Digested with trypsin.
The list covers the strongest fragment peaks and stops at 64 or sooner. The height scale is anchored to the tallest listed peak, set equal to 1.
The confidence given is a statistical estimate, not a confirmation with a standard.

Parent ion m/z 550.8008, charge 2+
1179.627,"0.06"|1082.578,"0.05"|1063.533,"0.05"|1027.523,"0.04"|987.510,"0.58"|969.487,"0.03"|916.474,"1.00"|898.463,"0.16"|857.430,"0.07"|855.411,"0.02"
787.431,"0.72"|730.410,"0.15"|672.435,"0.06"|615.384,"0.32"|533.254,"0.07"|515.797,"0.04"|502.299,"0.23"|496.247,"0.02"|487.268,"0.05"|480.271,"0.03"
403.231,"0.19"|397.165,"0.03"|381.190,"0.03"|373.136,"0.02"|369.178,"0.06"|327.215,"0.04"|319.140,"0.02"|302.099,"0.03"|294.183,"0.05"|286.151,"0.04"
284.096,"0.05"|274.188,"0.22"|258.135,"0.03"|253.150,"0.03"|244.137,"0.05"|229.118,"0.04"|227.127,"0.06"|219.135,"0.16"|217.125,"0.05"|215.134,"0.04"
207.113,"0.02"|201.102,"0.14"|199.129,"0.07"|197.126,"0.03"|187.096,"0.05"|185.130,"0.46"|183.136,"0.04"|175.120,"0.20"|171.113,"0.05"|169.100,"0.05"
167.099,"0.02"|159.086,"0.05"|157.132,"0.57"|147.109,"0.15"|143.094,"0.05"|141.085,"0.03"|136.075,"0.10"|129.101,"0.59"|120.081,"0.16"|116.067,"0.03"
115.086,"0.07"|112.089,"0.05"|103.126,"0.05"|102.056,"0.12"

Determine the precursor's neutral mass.
In daltons, 1099.587, from (m/z − 1.00728) × 2.

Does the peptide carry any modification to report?
No reportable modification.

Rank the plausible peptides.
LAEGDLVEVR (secure, 99%)

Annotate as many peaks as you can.
916.474 [y8] | 787.431 [y7] | 987.510 [y9] | 157.132 [a2] | 185.130 [b2] | 615.384 [y5] | 502.299 [y4] | 274.188 [y2] | 175.120 [y1] | 403.231 [y3] | 898.463 [y8-H2O] | 730.410 [y6] | 102.056 [Imm-E] | 229.118 [int(DL)] | 302.099 [int(EGD)] | 373.136 [int(AEGD)]

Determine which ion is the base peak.
The annotation at m/z 916.474 is y8, which stands for the last 8 residues (EGDLVEVR), charge 1+.

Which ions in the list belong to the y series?
y1, y2, y3, y4, y5, y6, y7, y8 and y9.

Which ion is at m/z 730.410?
The peak at m/z 730.410 is the ion y6, which here means the last 6 residues (DLVEVR), charge 1+.